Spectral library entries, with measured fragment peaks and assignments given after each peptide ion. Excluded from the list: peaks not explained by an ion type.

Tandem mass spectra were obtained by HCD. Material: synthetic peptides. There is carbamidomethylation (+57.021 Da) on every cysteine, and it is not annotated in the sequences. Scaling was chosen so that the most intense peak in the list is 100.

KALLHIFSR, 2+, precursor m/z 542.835
110.071 4 = imm. H
120.081 3 = imm. F
157.133 3 = int. AL-CO
172.144 2 = a2
175.119 11 = y1
182.129 5 = b2-H2O
183.113 7 = b2-NH3
185.129 5 = int. AL
200.139 7 = b2
223.155 3 = int. LH-CO
245.124 2 = y2-NH3
251.150 8 = int. LH
262.151 6 = y2
285.229 5 = a3
295.213 11 = b3-H2O
296.195 7 = b3-NH3
298.213 2 = int. ALL
313.223 15 = b3
330.185 29 = y5^2+
364.234 8 = int. LLH
386.727 10 = y6^2+
398.312 10 = a4
408.297 3 = b4-H2O
409.220 22 = y3
409.281 2 = b4-NH3
426.307 15 = b4
435.272 3 = int. ALLH
443.269 23 = y7^2+
477.318 2 = int. LLHI
478.788 26 = y8^2+
522.304 42 = y4
534.324 24 = precursor-NH3^2+
535.373 5 = a5
563.366 10 = b5
641.353 2 = y5-H2O
642.336 4 = y5-NH3
648.457 2 = a6
659.362 100 = y5
676.451 6 = b6
755.420 2 = y6-NH3
772.447 53 = y6
885.530 39 = y7
956.567 42 = y8
ID confidence: very high

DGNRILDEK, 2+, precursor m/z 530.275
102.055 2 = imm. E
129.103 62 = y1-H2O
130.087 38 = y1-NH3
145.061 3 = a2
147.113 43 = y1
173.056 3 = b2
217.082 2 = int. DE-CO
229.118 4 = int. LD
245.077 3 = int. DE
258.145 100 = y2-H2O
276.156 46 = y2
287.099 2 = b3
328.174 6 = int. GNR
373.172 2 = y3-H2O
391.184 9 = y3
415.205 3 = a4
426.174 11 = b4-NH3
441.258 3 = int. GNRI
443.200 24 = b4
463.757 2 = y8-H2O^2+
472.763 14 = y8^2+
504.270 4 = y4
521.269 3 = precursor-H2O^2+
528.290 6 = a5
539.259 4 = b5-NH3
556.285 12 = b5
617.354 2 = y5
641.375 8 = a6
652.344 3 = b6-NH3
669.369 42 = b6
766.387 2 = b7-H2O
767.372 4 = b7-NH3
784.396 71 = b7
885.444 4 = a8
913.439 8 = b8
ID confidence: very high